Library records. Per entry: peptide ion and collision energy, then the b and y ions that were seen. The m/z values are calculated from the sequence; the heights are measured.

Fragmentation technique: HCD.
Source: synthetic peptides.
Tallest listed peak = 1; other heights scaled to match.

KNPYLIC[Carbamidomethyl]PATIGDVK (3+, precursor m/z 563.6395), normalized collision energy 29
147.113=0.05[y1]  243.145=0.01[b2]  246.181=0.15[y2]  252.134=0.02[b4 2+]
365.218=0.06[b6 2+]  400.729=0.22[y8 2+]  418.230=0.09[y4]  445.234=0.04[b7 2+]
480.745=0.17[y9 2+]  503.261=0.08[b4]  531.314=0.09[y5]  616.345=0.48[b5]
632.361=0.25[y6]  636.344=0.03[b11 2+]  703.398=0.11[y7]  723.887=0.02[y13 2+]
729.429=0.53[b6]  800.451=1.00[y8]  889.460=0.10[b7]  960.482=0.14[y9]
1073.566=0.02[y10]

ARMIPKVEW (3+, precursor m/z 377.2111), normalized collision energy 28
205.097=0.83[y1]  228.146=0.61[b2]  329.682=0.17[y5 2+]  359.186=1.00[b3]
398.747=0.09[b7 2+]  463.268=0.21[b8 2+]  472.270=0.63[b4]  561.303=0.10[y4]
658.356=0.59[y5]  697.418=0.17[b6]

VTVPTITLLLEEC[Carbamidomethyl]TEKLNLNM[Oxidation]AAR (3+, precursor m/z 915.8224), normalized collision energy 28
175.119=0.04[y1]  201.123=0.18[b2]  300.192=0.03[b3]  523.792=0.01[y9 2+]
691.356=0.03[y6]  718.853=0.03[y12 2+]  783.374=0.04[y13 2+]  805.398=0.06[y7]
847.895=0.08[y14 2+]  904.438=0.20[y15 2+]  918.483=0.05[y8]  960.979=0.22[y16 2+]
1017.522=0.12[y17 2+]  1046.578=0.03[y9]  1068.045=0.29[y18 2+]  1124.587=0.14[y19 2+]
1175.111=0.11[y20 2+]  1175.620=0.17[y10]  1215.137=0.05[b21 2+]  1223.638=1.00[y21 2+]
1273.172=0.10[y22 2+]  1323.696=0.02[y23 2+]

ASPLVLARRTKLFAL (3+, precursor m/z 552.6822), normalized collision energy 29
132.102=0.18[y1]  159.076=0.33[b2]  203.139=0.07[y2]  256.129=0.01[b3]
350.207=0.01[y3]  369.213=0.01[b4]  538.340=0.01[y9 2+]  594.882=0.03[y10 2+]
597.378=0.01[b11 2+]  644.417=0.10[y11 2+]  653.919=0.02[b12 2+]  700.959=0.11[y12 2+]
727.454=0.13[b13 2+]  749.485=1.00[y13 2+]  793.001=0.08[y14 2+]

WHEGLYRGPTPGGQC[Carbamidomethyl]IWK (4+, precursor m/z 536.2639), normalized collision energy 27
147.113=0.11[y1]  303.657=0.06[y4 2+]  324.146=0.17[b2]  333.192=0.18[y2]
367.686=0.01[y5 2+]  446.276=0.11[y3]  453.188=0.06[b3]  470.230=0.04[b13 3+]
471.733=0.02[b7 2+]  473.234=0.42[y8 2+]  500.243=0.11[b8 2+]  507.254=0.02[y13 3+]
512.916=0.02[b14 3+]  548.770=0.02[b9 2+]  566.260=0.01[b15 3+]  599.294=1.00[b10 2+]
600.795=0.05[y11 2+]  606.307=0.33[y4]  676.331=0.13[b12 2+]  704.841=0.19[b13 2+]
734.365=0.05[y5]  768.871=0.10[b14 2+]  791.387=0.11[y6]  848.408=0.27[y7]
945.461=0.07[y8]

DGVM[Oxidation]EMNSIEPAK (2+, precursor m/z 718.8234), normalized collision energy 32
147.113=0.27[y1]  173.056=0.08[b2]  218.150=0.13[y2]  272.124=0.34[b3]
315.203=1.00[y3]  419.159=0.11[b4]  444.245=0.18[y4]  548.202=0.04[b5]
557.329=0.04[y5]  644.361=0.10[y6]  758.404=0.24[y7]  889.445=0.16[y8]
1018.487=0.12[y9]  1165.523=0.06[y10]

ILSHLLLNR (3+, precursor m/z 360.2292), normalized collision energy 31
175.119=0.17[y1]  227.175=0.07[b2]  289.162=0.07[y2]  383.240=0.37[y6 2+]
402.246=0.27[y3]  426.756=0.14[y7 2+]  451.266=0.07[b4]  483.298=0.03[y8 2+]
515.330=0.83[y4]  564.350=0.03[b5]  628.414=1.00[y5]  677.434=0.01[b6]
765.473=0.11[y6]  852.505=0.05[y7]

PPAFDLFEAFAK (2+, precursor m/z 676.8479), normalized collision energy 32
147.113=1.00[y1]  218.150=0.58[y2]  266.150=0.21[b3]  628.322=0.74[y11 2+]
712.366=0.28[y6]  917.440=0.44[b8]  940.477=0.28[y8]  988.477=0.45[b9]
1087.546=0.57[y9]  1158.583=0.34[y10]  1255.636=0.62[y11]

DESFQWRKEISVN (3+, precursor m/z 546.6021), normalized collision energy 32
133.061=1.00[y1]  232.129=0.10[y2]  245.077=0.56[b2]  319.161=0.03[y3]
332.109=0.11[b3]  432.245=0.01[y4]  479.177=0.01[b4]  516.285=0.04[y8 2+]
539.259=0.01[b8 2+]  561.288=0.02[y5]  580.315=0.06[y9 2+]  603.781=0.05[b9 2+]
607.236=0.01[b5]  653.849=0.14[y10 2+]  660.323=0.02[b10 2+]  697.365=0.69[y11 2+]
703.839=0.04[b11 2+]  753.373=0.04[b12 2+]  761.886=0.03[y12 2+]  793.315=0.01[b6]
845.484=0.01[y7]  949.416=0.01[b7]  1031.563=0.03[y8]  1159.622=0.02[y9]